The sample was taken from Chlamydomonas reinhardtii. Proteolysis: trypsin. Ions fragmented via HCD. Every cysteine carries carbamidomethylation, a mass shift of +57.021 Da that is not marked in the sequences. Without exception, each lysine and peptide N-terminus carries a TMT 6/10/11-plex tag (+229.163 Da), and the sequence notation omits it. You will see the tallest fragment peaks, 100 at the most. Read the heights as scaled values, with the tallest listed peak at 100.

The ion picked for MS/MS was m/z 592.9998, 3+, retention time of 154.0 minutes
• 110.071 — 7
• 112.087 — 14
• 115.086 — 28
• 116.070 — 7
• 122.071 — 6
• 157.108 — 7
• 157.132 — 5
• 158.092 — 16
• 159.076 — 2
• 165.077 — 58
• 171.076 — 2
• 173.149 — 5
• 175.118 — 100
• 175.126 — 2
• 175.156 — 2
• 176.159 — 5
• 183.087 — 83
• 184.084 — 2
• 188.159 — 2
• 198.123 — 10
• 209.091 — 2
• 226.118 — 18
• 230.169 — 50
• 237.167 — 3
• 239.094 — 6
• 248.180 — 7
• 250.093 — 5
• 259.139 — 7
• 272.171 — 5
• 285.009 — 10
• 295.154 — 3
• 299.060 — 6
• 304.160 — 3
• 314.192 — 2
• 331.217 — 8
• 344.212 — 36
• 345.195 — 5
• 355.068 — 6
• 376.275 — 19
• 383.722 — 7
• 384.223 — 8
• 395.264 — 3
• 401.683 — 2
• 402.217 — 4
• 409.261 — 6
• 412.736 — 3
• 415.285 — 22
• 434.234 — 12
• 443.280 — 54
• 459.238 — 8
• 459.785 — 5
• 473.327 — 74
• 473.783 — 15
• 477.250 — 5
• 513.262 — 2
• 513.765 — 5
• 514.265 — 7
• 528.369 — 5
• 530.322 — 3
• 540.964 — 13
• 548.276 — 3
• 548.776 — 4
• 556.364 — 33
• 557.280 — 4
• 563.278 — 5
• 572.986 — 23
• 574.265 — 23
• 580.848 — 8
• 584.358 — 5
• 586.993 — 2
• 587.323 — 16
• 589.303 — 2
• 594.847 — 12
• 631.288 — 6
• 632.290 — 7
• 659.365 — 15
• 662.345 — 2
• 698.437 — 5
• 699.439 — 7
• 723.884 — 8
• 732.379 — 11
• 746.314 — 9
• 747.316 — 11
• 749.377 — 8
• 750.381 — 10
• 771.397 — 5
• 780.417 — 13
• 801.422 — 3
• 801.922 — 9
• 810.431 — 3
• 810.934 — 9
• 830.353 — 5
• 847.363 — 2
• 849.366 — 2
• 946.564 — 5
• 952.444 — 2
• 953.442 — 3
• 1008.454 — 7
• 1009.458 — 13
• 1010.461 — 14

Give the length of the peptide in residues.
10 amino acid residues.

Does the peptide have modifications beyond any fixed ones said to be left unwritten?
No, none to report.

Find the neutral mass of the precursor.
The m/z less the proton mass (1.00728), all multiplied by 3, is 1775.978 Da.

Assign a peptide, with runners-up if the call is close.
TKEELEEERR (99%)

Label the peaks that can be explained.
imm(R-NH3) (112.087); y(1)-H2O (157.108); y(1)-NH3 (158.092); y(1) (175.118); tag ion (230.169); y(4)++ (295.154); y(2)-NH3 (314.192); b(1) (331.217); b(3)++ (409.261); b(4)++ (473.783); b(5)++ (530.322); precursor-H2O+++ (586.993); precursor-NH3+++ (587.323); y(4) (589.303); b(6)++ (594.847); b(7)++ (659.365); b(8)++ (723.884); b(4) (946.564)

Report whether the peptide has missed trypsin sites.
Number missed: 2, directly after K2 and R9.

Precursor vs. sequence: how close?
The error is -0.4 ppm relative to the theoretical m/z of 593.0001.

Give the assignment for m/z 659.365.
The ion at m/z 659.365 is b(7)++, corresponding to the first 7 residues (TKEELEE), charge 2+.

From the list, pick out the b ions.
b1, b3, b4, b5, b6, b7 and b8.